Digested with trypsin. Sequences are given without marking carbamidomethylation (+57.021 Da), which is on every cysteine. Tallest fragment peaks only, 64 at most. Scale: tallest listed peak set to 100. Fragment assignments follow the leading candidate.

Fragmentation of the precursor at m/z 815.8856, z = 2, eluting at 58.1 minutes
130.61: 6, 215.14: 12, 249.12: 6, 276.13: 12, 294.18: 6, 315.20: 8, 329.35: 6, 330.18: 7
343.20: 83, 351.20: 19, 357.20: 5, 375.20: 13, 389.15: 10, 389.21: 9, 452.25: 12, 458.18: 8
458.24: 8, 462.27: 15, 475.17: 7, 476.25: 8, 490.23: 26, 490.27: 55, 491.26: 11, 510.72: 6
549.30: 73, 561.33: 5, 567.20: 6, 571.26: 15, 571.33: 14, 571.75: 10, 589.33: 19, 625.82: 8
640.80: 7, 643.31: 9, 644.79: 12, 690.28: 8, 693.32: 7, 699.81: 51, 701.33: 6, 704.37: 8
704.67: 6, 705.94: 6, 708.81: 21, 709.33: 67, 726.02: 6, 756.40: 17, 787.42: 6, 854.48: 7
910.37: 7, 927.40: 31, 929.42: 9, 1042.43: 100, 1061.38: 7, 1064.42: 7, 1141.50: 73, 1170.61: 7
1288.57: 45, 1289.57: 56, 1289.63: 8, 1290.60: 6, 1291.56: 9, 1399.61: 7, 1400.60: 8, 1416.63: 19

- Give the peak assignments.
  y2 +FK (294.18), y3 +G (351.20), y4 +T (452.25), y5 +P (549.30), y6 +C (709.33), y7 +W[+31.9898] (927.40), y8 +D (1042.43), y9 +V (1141.50), y9²⁺ (571.26), y10 +F (1288.57), y10²⁺ (644.79), y11 +Q (1416.63), y11²⁺ (708.81), b2 +TI (215.14), b3 +Q (343.20), b4 +F (490.27), b5 +V (589.33), b6 +D (704.37), y7-NH3 (910.37), y11-NH3 (1399.61), y11-H2O²⁺ (699.81), b5-H2O (571.33), a3 (315.20), a4 (462.27), a5 (561.33), int QF (276.13), int QFV (375.20), int QFVD (490.23), y10 M+1 (1289.57)

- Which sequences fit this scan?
  - TIQFVDW[+31.9898]CPTGFK: very likely, 90%

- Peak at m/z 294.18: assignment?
  m/z 294.18 = y2; the last 2 residues (FK), charge 1+.

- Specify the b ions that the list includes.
  b2, b3, b4, b5 and b6.

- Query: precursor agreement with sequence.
  +4.2 ppm, based on a calculated m/z of 815.8821.